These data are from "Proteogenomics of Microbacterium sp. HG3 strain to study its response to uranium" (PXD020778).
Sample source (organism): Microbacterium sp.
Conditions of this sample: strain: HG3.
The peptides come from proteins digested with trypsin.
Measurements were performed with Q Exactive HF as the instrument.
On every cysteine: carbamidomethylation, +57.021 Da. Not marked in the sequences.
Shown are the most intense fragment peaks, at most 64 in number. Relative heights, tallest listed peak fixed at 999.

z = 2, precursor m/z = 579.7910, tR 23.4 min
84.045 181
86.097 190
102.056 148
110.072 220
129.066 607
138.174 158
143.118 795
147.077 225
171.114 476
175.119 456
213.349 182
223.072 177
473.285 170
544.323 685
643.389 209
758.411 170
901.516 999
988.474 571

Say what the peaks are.
y(1) +R: 175.12
y(5): 473.29
y(6) +A: 544.32
y(7) +V: 643.39
y(8) +D: 758.41
y(10) +DD: 988.47
b(2) +VA: 171.11
a(2): 143.12
int AG: 129.07

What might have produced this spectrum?
VADDDVAGVAAR
Confidence in the match: almost certain
Alternatives: n/a

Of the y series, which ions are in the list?
y1, y5, y6, y7, y8 and y10.

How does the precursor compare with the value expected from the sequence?
From the calculated m/z, 579.7911, an error of -0.2 ppm follows.